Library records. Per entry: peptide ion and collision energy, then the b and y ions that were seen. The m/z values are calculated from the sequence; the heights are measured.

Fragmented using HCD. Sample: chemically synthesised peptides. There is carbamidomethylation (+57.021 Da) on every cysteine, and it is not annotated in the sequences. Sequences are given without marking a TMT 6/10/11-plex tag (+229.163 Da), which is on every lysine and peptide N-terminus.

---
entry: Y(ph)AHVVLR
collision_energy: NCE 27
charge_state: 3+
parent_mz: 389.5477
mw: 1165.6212
mz_values: [175.119, 243.674, 288.203, 312.203, 341.152, 387.271, 390.686, 440.220, 473.200, 486.340, 496.762, 544.237, 623.399, 681.296, 694.436]
intensity_values: [170, 20, 140, 50, 1000, 780, 170, 100, 50, 580, 30, 90, 20, 200, 10]
ion: ["y1", "y4^2", "y2", "y5^2", "b3^2", "y3", "b4^2", "b5^2", "b1", "y4", "b6^2", "b2", "y5", "b3", "y6"]

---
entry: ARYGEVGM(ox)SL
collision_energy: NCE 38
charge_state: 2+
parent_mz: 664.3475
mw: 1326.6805
mz_values: [132.102, 219.134, 301.207, 366.169, 403.722, 423.191, 453.256, 457.308, 481.766, 555.284, 598.800, 620.372, 677.393, 806.436, 905.504, 962.526, 1109.561]
intensity_values: [310, 1000, 90, 50, 820, 20, 240, 110, 830, 460, 200, 30, 40, 380, 120, 290, 280]
ion: ["y1", "y2", "b1", "y3", "b5^2", "y4", "b6^2", "b2", "b7^2", "b8^2", "b9^2", "b3", "b4", "b5", "b6", "b7", "b8"]

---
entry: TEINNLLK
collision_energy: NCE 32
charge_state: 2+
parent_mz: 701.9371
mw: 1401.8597
mz_values: [331.218, 376.276, 460.260, 489.360, 573.345, 602.444, 687.387, 716.487, 801.430, 830.530, 914.514, 943.614, 1027.599, 1072.656]
intensity_values: [400, 1000, 750, 540, 510, 220, 260, 310, 380, 540, 470, 440, 420, 260]
ion: ["b1", "y1", "b2", "y2", "b3", "y3", "b4", "y4", "b5", "y5", "b6", "y6", "b7", "y7"]

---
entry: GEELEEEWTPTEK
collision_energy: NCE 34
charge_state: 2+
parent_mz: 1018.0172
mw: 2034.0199
mz_values: [287.192, 376.276, 416.234, 505.318, 545.277, 606.366, 658.361, 703.419, 787.404, 804.466, 916.446, 990.546, 1045.489, 1119.588, 1231.568, 1248.631, 1332.616, 1377.674, 1490.758]
intensity_values: [80, 510, 220, 160, 390, 50, 200, 1000, 280, 250, 210, 120, 320, 60, 120, 50, 130, 20, 10]
ion: ["b1", "y1", "b2", "y2", "b3", "y3", "b4", "y4", "b5", "y5", "b6", "y6", "b7", "y7", "b8", "y8", "b9", "y9", "y10"]

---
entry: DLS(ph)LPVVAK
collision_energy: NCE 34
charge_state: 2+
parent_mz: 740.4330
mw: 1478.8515
mz_values: [345.197, 376.276, 447.313, 458.281, 546.381, 645.450, 742.502, 855.586, 934.485, 1104.590]
intensity_values: [600, 440, 440, 320, 280, 70, 1000, 200, 20, 20]
ion: ["b1", "y1", "y2", "b2", "y3", "y4", "y5", "y6", "b6", "b8"]

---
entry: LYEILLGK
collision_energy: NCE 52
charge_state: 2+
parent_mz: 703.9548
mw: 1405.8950
mz_values: [343.254, 376.276, 433.297, 506.318, 546.381, 635.360, 659.465, 748.444, 772.549, 861.528]
intensity_values: [890, 170, 290, 500, 150, 1000, 70, 160, 20, 40]
ion: ["b1", "y1", "y2", "b2", "y3", "b3", "y4", "b4", "y5", "b5"]

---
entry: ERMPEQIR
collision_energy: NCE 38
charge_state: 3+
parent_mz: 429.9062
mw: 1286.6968
mz_values: [175.119, 258.161, 288.203, 321.682, 323.681, 359.213, 372.207, 387.202, 416.262, 436.729, 465.253, 500.758, 515.314, 545.304, 642.357, 773.397, 872.450, 1000.508]
intensity_values: [600, 720, 130, 180, 100, 190, 40, 10, 410, 510, 170, 470, 30, 390, 1000, 190, 70, 40]
ion: ["y1", "b2^2", "y2", "y5^2", "b3^2", "b1", "b4^2", "y6^2", "y3", "b5^2", "y7^2", "b6^2", "b2", "y4", "y5", "y6", "b5", "b6"]

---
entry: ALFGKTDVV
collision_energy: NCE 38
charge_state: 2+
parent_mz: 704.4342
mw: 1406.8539
mz_values: [217.155, 301.207, 414.291, 488.323, 538.847, 561.360, 596.361, 618.381, 645.895, 790.487, 847.509, 994.577, 1107.661]
intensity_values: [20, 170, 150, 50, 30, 80, 1000, 20, 160, 10, 70, 60, 50]
ion: ["y2", "b1", "b2", "b5^2", "b6^2", "b3", "b7^2", "b4", "b8^2", "y5", "y6", "y7", "y8"]

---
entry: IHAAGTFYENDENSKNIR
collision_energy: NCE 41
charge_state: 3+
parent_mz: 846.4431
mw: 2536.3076
mz_values: [175.119, 240.660, 276.179, 288.203, 311.697, 340.208, 343.254, 390.732, 402.246, 464.266, 480.313, 480.793, 545.314, 551.350, 622.387, 659.849, 679.409, 780.457, 927.525, 958.471, 960.579, 993.990, 1029.508, 1089.621, 1204.648, 1318.691, 1447.734, 1448.701]
intensity_values: [540, 230, 150, 70, 150, 170, 1000, 100, 70, 140, 790, 80, 190, 360, 200, 60, 140, 130, 80, 50, 90, 70, 50, 180, 60, 80, 70, 70]
ion: ["y1", "b2^2", "b3^2", "y2", "b4^2", "b5^2", "b1", "b6^2", "y3", "b7^2", "b2", "y6^2", "y7^2", "b3", "b4", "y9^2", "b5", "b6", "b7", "y14^2", "y6", "y15^2", "y16^2", "y7", "y8", "y9", "y10", "b11"]

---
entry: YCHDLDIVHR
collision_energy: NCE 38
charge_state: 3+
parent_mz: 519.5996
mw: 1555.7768
mz_values: [175.119, 312.178, 345.665, 393.234, 403.179, 411.246, 459.721, 502.767, 517.234, 524.330, 553.264, 573.776, 582.783, 639.357, 690.323, 752.441, 805.350, 867.468, 1033.461]
intensity_values: [290, 100, 220, 130, 1000, 190, 60, 20, 400, 270, 350, 20, 10, 300, 30, 170, 60, 120, 30]
ion: ["y1", "y2", "b3^2", "b1", "b4^2", "y3", "b5^2", "y8^2", "b6^2", "y4", "b2", "b7^2", "y9^2", "y5", "b3", "y6", "b4", "y7", "b6"]

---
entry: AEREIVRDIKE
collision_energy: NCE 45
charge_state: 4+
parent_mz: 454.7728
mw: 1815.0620
mz_values: [148.060, 293.679, 301.207, 358.200, 400.230, 414.742, 430.250, 464.277, 494.803, 505.318, 542.327, 551.345, 615.866, 656.383, 715.394, 733.429]
intensity_values: [227, 348, 833, 606, 576, 379, 439, 303, 197, 1000, 273, 258, 182, 182, 151, 197]
ion: ["y1", "b3^2", "b1", "b4^2", "b8^3", "b5^2", "b2", "b6^2", "y6^2", "y2", "b7^2", "y7^2", "y8^2", "b9^2", "b4", "y4"]

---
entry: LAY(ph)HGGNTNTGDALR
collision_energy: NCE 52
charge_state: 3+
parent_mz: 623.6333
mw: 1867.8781
mz_values: [175.119, 288.203, 343.254, 359.240, 397.694, 414.291, 426.204, 454.715, 474.267, 511.737, 531.289, 632.336, 657.321, 746.379, 794.380, 847.427, 1075.513]
intensity_values: [620, 70, 730, 440, 270, 1000, 100, 50, 30, 30, 70, 60, 300, 30, 20, 10, 20]
ion: ["y1", "y2", "b1", "y3", "b4^2", "b2", "b5^2", "b6^2", "y4", "b7^2", "y5", "y6", "b3", "y7", "b4", "y8", "y11"]

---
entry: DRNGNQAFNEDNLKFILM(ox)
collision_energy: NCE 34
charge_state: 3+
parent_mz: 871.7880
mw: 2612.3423
mz_values: [166.053, 251.153, 279.137, 345.197, 393.706, 457.736, 493.254, 501.298, 566.788, 623.810, 688.331, 745.845, 786.406, 802.866, 850.450, 859.408, 985.501, 1038.037, 1111.571]
intensity_values: [795, 145, 458, 1000, 193, 783, 807, 84, 398, 554, 253, 892, 120, 410, 398, 205, 181, 181, 145]
ion: ["y1", "b2^2", "y2", "b1", "b5^2", "b6^2", "b7^2", "b2", "b8^2", "b9^2", "b10^2", "b11^2", "b5", "b12^2", "y12^2", "b13^2", "b7", "b14^2", "b15^2"]